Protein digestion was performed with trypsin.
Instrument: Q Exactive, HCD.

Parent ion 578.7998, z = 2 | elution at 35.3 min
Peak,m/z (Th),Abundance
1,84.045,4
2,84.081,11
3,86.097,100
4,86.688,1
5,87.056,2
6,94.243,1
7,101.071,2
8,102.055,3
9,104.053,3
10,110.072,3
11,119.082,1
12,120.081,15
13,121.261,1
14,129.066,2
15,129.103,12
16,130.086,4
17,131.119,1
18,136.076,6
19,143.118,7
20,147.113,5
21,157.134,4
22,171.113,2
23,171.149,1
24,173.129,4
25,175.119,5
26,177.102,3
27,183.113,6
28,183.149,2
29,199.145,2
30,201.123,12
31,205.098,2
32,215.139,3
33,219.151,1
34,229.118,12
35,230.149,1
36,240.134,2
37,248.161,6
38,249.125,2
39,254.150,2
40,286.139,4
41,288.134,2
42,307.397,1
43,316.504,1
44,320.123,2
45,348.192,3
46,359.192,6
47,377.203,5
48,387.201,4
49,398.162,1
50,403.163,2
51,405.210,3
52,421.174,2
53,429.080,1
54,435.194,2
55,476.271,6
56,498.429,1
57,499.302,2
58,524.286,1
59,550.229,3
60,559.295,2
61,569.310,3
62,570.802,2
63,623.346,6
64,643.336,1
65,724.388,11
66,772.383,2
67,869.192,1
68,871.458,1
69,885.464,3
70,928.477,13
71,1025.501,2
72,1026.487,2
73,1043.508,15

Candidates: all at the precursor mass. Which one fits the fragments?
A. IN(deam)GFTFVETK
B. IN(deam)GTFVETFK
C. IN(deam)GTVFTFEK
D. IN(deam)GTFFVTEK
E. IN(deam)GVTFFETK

A, namely IN(deam)GFTFVETK.

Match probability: 99%
Fragment ions: y1 (147.11) | y2 (248.16) | y3 (377.20) | y4 (476.27) | y5 (623.35) | y6 (724.39) | y7 (871.46) | y8 (928.48) | y9 (1043.51) | b2 (229.12) | b3 (286.14) | y1-H2O (129.10) | y1-NH3 (130.09) | y2-H2O (230.15) | y3-H2O (359.19) | y9-H2O (1025.50) | y9-NH3 (1026.49) | a2 (201.12) | internal GF-CO (177.10) | internal GF (205.10) | internal FT (249.13) | internal N(deam)GF (320.12) | internal TFV (348.19) | internal N(deam)GFT (421.17) | imm E-H2O (84.05) | imm K-NH3 (84.08) | imm L/I (86.10) | imm E (102.06) | imm F (120.08)